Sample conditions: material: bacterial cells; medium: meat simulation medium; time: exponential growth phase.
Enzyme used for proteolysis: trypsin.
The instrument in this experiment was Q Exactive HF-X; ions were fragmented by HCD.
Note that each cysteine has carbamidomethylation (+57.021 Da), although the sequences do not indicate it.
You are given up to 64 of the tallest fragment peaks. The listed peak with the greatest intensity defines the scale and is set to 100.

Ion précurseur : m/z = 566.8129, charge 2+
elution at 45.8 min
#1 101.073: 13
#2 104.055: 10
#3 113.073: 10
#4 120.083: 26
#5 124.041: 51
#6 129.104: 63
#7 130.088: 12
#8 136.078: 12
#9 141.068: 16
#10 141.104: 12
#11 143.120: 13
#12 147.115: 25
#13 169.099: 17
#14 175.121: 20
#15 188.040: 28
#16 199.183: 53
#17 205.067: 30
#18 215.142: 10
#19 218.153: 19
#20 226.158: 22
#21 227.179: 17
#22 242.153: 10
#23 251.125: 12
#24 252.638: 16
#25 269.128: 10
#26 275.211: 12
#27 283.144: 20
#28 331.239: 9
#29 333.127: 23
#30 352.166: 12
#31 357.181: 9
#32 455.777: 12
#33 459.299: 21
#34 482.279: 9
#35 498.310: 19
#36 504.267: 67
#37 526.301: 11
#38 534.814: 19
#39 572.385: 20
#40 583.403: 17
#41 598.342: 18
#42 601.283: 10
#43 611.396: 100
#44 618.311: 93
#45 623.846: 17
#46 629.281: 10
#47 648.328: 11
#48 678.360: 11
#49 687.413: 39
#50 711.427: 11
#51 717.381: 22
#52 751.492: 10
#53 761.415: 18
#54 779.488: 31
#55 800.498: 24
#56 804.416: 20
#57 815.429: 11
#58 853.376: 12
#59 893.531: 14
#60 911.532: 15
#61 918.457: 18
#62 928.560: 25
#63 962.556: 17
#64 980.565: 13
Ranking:
1) GM[+15.9949]QLDLGAIAK	near certain
Elemental formula: C48H85N13O16S
Calculated monoisotopic mass: 1131.5958 Da
Precursor error: +13.6 ppm
Explained intensity: 31%
Backbone bonds with an ion: 8 of 10
Peak annotations:
- 101.073: immonium Q
- 104.055: immonium M
- 129.104: y1-H2O
- 130.088: y1-NH3
- 141.068: b2-CH4SO
- 147.115: y1
- 205.067: b2
- 218.153: y2
- 242.153: internal-LGA
- 269.128: b3-CH4SO
- 331.239: y3
- 333.127: b3
- 357.181: internal-QLD
- 455.777: y9-H2O(2+)
- 459.299: y5
- 534.814: prec-CH4SO(2+)
- 572.385: y6
- 687.413: y7
- 800.498: y8
- 911.532: y9-NH3
- 928.560: y9